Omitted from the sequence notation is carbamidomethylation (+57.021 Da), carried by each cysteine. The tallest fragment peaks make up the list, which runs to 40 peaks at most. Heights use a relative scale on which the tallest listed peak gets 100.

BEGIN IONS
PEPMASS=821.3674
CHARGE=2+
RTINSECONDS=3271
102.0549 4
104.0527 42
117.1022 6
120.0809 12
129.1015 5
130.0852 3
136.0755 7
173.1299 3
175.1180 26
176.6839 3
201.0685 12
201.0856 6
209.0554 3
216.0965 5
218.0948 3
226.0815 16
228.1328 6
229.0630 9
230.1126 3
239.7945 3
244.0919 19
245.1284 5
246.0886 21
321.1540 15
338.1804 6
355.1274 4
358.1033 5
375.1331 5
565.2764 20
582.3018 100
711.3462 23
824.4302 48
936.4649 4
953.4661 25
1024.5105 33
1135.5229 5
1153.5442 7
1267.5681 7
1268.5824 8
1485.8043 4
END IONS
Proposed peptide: MNENEAELEPFYR
Match confidence: 0.99
Molecular formula: C71H104N18O25S | Monoisotopic mass: 1640.7141 Da | Explained intensity: 87% | Bond coverage: 10 of 12 | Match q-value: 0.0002 | Protein match: 4Fe4S-binding SPASM domain-containing protein (HMPREF9195_02110, A0AA87NKL4) | Protein positions: 412-424 | Measured neutral mass: 1640.720 Da | Order not fixed by the main ion series: M1-N2, P10-F11
Peak identities:
| m/z | ion |
|---|---|
| 582.3018 | y4 |
| 824.4302 | y6 |
| 104.0527 | imm(M) |
| 1024.5105 | y8 |
| 175.1180 | y1 |
| 953.4661 | y7 |
| 711.3462 | y5 |
| 246.0886 | b2 |
| 565.2764 | y4-NH3 |
| 244.0919 | int. NE |
| 226.0815 | int. NE-H2O |
| 321.1540 | y2-NH3 |
| 120.0809 | imm(F) |
| 229.0630 | b2-NH3 |
| 1153.5442 | y9 |
| 136.0755 | imm(Y) |
| 201.0856 | int. EA |
| 338.1804 | y2 |
| 216.0965 | int. NE-CO |
| 245.1284 | int. PF |
| 375.1331 | b3 |
| 1135.5229 | y9-H2O |
| 358.1033 | b3-NH3 |
| 102.0549 | imm(E) |
| 218.0948 | a2 |

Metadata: The protease here was trypsin. For these measurements the instrument was Q Exactive.